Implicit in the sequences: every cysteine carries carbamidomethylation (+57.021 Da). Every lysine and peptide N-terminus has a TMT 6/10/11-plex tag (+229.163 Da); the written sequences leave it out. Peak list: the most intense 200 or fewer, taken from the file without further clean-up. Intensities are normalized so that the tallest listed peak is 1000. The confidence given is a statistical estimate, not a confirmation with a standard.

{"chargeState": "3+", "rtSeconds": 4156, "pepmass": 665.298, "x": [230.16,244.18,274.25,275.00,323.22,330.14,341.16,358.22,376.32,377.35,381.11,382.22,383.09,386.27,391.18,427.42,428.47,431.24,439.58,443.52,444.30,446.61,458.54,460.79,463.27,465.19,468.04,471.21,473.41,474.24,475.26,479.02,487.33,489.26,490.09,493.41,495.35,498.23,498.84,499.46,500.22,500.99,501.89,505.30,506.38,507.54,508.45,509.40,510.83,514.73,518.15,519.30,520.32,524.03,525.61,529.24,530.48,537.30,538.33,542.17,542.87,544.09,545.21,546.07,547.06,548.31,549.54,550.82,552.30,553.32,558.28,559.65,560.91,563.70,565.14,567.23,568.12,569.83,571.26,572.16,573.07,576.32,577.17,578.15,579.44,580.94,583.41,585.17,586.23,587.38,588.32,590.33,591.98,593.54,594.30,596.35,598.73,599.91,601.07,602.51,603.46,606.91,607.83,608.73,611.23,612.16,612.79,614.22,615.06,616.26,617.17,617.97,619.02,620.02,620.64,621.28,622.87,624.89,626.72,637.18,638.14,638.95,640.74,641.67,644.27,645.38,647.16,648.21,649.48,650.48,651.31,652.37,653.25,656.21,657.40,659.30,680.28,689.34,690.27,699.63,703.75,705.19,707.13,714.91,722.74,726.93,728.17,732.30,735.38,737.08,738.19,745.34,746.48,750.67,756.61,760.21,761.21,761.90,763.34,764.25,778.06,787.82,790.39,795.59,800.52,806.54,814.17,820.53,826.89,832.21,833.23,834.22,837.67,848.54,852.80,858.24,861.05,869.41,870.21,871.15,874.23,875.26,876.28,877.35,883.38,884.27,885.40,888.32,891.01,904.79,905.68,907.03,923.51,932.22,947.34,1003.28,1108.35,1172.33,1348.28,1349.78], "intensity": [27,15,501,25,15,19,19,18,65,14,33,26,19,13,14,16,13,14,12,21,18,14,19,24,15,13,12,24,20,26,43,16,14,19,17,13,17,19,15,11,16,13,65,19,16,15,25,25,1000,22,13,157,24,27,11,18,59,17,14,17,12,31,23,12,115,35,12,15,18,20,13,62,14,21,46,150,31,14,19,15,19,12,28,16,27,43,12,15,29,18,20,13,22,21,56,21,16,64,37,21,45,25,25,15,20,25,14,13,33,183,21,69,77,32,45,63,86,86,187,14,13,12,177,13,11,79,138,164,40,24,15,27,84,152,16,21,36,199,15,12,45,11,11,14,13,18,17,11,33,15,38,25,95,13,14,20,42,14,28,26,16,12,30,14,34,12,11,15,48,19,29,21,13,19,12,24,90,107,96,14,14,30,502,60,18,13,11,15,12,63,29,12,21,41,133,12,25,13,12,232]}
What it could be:
- SSDELDAWTDFRS[+79.9663]R | 95%
Modified residues: phosphorylation on S13; Chemical formula: C79[13C]4H126N22[15N]O32P; Monoisotopic mass: 1992.8781 Da; Matched intensity: 37%; Bond coverage: 6 of 13; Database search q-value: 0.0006; Measured neutral mass: 1992.872 Da
Peak annotations:
mz,ion
274.25,y4-H3PO4++
510.83,y8-H3PO4++
519.30,b3
520.32,b3 13C
547.06,y4-H3PO4
567.23,b8++
624.89,y10-H3PO4++
648.21,b4
689.34,y11-H3PO4++
738.19,y11++
761.21,b5
763.34,y6-H3PO4
861.05,y6 or b13-H3PO4++
876.28,b6
877.35,b6 13C
947.34,b7

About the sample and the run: Organism(s): Homo sapiens. Nuclear/cytosolic fractionation; LysC/trypsin digestion, TMT labelling and pooling, Fe-NTA phosphopeptide enrichment, high-pH reversed-phase fractionation (6 fractions); nanoLC on Accucore150 C18, Orbitrap Fusion Lumos, SPS-MS3 TMT. The sample: strain: HEK293T; material: cells; extract: phosphopeptide enrichment (Fe-NTA); fraction: 4. Digestion was done with trypsin. Acquisition details: instrument Orbitrap Fusion Lumos, fragmentation CID. Fragment m/z values are accurate only to about 0.5.